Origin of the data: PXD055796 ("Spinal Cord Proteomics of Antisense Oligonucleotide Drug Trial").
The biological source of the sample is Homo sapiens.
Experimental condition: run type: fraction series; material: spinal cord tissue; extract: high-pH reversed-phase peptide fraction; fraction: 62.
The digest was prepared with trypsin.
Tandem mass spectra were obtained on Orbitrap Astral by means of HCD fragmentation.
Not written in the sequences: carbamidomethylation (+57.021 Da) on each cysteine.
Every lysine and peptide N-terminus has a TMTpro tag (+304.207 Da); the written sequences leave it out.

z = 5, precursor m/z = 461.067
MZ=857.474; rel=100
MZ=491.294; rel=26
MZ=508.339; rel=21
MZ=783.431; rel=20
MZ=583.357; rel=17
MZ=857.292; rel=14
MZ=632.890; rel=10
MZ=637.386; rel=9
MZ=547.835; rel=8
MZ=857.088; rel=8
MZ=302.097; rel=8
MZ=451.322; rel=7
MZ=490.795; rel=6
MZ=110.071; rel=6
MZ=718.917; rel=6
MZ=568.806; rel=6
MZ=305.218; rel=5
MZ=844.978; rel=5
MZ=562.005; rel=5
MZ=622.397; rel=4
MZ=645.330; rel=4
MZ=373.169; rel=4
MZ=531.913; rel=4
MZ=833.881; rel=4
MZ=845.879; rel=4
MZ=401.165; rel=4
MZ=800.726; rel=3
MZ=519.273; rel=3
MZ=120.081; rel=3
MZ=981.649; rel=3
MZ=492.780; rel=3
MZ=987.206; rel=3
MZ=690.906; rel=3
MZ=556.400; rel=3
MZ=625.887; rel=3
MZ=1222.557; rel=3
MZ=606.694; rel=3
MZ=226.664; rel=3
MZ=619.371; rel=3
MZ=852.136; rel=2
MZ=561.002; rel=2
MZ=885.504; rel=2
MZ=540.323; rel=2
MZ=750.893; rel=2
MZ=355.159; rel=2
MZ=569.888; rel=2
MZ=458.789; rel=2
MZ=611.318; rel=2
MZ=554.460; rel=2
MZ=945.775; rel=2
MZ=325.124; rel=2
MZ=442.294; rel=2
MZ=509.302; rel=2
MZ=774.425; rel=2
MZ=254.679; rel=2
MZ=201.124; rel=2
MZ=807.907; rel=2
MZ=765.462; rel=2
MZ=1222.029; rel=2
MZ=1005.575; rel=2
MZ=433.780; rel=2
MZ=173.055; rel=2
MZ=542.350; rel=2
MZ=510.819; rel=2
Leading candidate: KEDIAVN(+0.98)GEVEGK, probability 0.95
Mods: deamidation on N7
Theoretical neutral mass: 2300.3045 Da
Share of listed intensity explained: 37%
Bonds covered: 10 of 12
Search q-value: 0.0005
Protein: Neurofilament medium polypeptide (NEFM, P07197)
Protein positions: 797-809
Protein's organism: Homo sapiens
Order taken from the database: K1-E2, N7-G8
Peaks accounted for: y1 = 451.322; y2 = 508.339; y2^2 = 254.679; y3 = 637.386; y7^2 = 519.273; y8^2 = 568.806; b2^2 = 433.780; b3^2 = 491.294; b4^2 = 547.835; b5^2 = 583.357; b6^2 = 632.890; b8^2 = 718.917; b9^2 = 783.431; y3-H2O = 619.371; b9-H2O^2 = 774.425; int(N(+0.98)GE) = 302.097; int(VN(+0.98)GE) = 401.165